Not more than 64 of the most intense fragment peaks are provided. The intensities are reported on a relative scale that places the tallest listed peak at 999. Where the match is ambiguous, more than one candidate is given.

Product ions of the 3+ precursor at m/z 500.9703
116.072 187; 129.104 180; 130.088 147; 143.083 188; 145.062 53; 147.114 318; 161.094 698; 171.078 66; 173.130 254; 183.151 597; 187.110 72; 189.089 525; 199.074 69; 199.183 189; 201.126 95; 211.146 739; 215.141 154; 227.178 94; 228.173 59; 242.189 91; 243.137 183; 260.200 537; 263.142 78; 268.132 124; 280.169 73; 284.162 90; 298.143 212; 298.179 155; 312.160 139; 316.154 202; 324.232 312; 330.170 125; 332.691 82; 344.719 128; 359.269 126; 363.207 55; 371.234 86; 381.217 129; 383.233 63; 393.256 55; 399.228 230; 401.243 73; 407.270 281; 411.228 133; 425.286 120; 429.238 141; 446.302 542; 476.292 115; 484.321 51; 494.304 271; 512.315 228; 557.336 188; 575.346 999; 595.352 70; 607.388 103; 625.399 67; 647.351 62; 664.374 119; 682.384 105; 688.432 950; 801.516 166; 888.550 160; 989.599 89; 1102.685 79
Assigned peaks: y1 +K at 147.114, y2 +L at 260.200, y3 +V at 359.269, y4 +S at 446.302, y5 +E at 575.346, y6 +I at 688.432, y6++ at 344.719, y7 +L at 801.516, y8 +S at 888.550, y9 +T at 989.599, y10 +L at 1102.685, b2 +TS at 189.089, b4 +PL at 399.228, b5 +L at 512.315, y1-H2O at 129.104, y1-NH3 at 130.088, y2-H2O at 242.189, y4-NH3++ at 215.141, y5-H2O at 557.336, b2-H2O at 171.078, b3-H2O at 268.132, b4-H2O at 381.217, b5-H2O at 494.304, b6-H2O at 595.352, b7-H2O at 682.384, a2 at 161.094, a4 at 371.234, a5 at 484.321, int SL-CO at 173.130, int PL-CO at 183.151, int SV at 187.110, int LL-CO at 199.183, int SL at 201.126, int PL at 211.146, int LL at 227.178, int IE at 243.137, int SPL-H2O at 280.169, int ESV-H2O at 298.143, int SPL at 298.179, int IES-H2O at 312.160, int ESV at 316.154, int PLL at 324.232, int IES at 330.170, int IESV at 429.238, int PLLTSL at 625.399
First choice: TSPLLTSLIESVLK - near certain, 99%
Precursor mass error: +5.3 ppm; Intensity explained: 85%; Organism: Homo sapiens; Stretches of unproven order: T1-S2, P3-L4

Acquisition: Sample from Homo sapiens. Proteins were subjected to digestion with trypsin. MS/MS fragmentation: HCD.